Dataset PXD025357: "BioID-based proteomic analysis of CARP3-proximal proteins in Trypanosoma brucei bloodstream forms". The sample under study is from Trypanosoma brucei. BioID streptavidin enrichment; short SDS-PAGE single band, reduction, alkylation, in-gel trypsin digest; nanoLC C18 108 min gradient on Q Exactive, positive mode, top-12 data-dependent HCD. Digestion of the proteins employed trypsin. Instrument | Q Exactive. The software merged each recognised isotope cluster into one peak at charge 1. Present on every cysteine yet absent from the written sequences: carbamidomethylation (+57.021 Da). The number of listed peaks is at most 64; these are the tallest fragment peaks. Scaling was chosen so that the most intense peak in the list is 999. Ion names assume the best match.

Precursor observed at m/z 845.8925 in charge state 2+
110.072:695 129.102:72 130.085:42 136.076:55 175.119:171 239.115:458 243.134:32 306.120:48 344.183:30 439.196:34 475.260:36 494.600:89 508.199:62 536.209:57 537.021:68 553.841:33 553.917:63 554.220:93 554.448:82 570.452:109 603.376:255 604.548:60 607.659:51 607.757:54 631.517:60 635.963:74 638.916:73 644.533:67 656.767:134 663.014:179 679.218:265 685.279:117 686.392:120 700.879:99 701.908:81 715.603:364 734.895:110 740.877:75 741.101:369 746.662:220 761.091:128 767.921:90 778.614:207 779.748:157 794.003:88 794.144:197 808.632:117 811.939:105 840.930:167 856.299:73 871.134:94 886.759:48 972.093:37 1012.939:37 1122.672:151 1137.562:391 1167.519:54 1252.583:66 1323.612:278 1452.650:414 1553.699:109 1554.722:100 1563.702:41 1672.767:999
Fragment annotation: 110.07 imm(H), 136.08 imm(Y), 175.12 y1+, 239.12 b2+, 439.20 b4+, 475.26 y4+, 536.21 b5-H2O+, 554.22 b5+, 1137.56 y11+, 1252.58 y12+, 1323.61 y13+, 1452.65 y14+, 1553.70 y15+
What it could be:
* HTEADGGSANYLAQTR - high, 90%
Mods: none
Chemical formula: C69H107N23O27
Precursor mass error: -0.1 ppm
Share of listed intensity explained: 31%
Cleavages seen: 7 of 15
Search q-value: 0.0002
Source protein: EF-hand domain-containing protein (Tb11.02.4320, Q385C3)
Species: Trypanosoma brucei
Neutral mass: 1689.770 Da
Order not fixed by the main ion series: G6-L12, A13-T15